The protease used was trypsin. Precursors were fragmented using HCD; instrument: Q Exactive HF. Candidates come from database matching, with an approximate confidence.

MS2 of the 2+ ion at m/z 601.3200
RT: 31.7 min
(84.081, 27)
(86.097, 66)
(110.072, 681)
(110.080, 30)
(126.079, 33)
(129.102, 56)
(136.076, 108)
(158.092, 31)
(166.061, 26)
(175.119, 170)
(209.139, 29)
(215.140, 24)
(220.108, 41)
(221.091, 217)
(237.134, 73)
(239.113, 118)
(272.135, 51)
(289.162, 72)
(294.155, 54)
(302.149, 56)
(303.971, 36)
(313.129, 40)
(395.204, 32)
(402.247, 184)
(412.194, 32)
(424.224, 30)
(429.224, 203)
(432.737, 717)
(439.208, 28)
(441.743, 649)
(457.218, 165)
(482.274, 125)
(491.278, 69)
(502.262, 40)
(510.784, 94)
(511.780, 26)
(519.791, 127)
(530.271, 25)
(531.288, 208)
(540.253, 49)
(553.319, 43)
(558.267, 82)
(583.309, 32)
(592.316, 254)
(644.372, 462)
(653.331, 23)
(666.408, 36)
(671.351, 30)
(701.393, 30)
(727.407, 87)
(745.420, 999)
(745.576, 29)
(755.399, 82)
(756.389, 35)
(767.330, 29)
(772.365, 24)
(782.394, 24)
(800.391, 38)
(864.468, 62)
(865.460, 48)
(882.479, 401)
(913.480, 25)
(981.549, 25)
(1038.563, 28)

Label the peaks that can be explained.
imm L/I 86.097; imm H 110.072; imm Y 136.076; y1-NH3 158.092; y1 175.119; VH-CO internal 209.139; TL internal 215.140; b2 221.091; VH internal 237.134; HT internal 239.113; y2-NH3 272.135; y2 289.162; GVH internal 294.155; b3-H2O 302.149; GVHT internal 395.204; y3 402.247; a4 429.224; y7-H2O++ 432.737; b4-H2O 439.208; y7++ 441.743; b4 457.218; y8-H2O++ 482.274; y8++ 491.278; y9-H2O++ 510.784; y9++ 519.791; a5 530.271; y4 531.288; b5-H2O 540.253; b5 558.267; p-H2O++ 592.316; y5 644.372; b6 671.351; y6-H2O 727.407; y6 745.420; b7 800.391; y7-H2O 864.468; y7-NH3 865.460; y7 882.479; b8 913.480; y8 981.549; y9 1038.563

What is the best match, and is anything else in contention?
YGVHTLEINR - firm

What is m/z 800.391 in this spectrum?
The identity of the m/z 800.391 peak is b7: the first 7 residues (YGVHTLE), charge 1+.